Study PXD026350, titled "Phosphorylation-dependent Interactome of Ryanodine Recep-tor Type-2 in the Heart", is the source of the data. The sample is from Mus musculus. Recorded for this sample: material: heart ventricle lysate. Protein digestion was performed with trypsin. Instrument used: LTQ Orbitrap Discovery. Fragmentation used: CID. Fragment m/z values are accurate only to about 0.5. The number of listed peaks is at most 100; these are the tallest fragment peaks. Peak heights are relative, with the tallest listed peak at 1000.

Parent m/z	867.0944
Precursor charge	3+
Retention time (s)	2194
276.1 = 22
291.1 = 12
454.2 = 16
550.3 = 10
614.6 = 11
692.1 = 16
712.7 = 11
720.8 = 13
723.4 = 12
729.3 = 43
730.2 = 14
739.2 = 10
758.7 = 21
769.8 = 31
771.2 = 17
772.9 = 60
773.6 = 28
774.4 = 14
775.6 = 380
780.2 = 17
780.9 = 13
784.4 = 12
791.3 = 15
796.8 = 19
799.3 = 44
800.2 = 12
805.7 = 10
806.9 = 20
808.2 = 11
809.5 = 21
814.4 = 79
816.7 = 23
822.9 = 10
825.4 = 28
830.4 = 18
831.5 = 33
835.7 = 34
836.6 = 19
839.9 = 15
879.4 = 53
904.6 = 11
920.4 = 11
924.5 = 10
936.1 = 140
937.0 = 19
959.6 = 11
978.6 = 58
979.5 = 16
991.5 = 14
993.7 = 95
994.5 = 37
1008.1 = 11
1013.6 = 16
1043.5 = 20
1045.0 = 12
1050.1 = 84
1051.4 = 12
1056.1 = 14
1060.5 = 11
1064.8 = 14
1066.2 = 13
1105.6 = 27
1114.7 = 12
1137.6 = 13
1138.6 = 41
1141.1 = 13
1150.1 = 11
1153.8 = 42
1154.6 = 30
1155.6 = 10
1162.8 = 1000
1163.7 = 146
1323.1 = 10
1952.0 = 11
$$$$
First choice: [+57.0215]-M[+15.9949]APQLDNPDSPQQISISNSEARK 35%
Measured neutral mass: 2598.261 Da
Peak assignments: 1162.8 [y21++], 775.6 [y21+++], 936.1 [y17++], 993.7 [y18++], 1050.1 [y19++], 772.9 [y14++], 879.4 [y16++], 799.3 [y22+++], 729.3 [b6], 1153.8 [y21-H2O++], 825.4 [b7-H2O], 276.1 [b2], 730.2 [b6 isotope]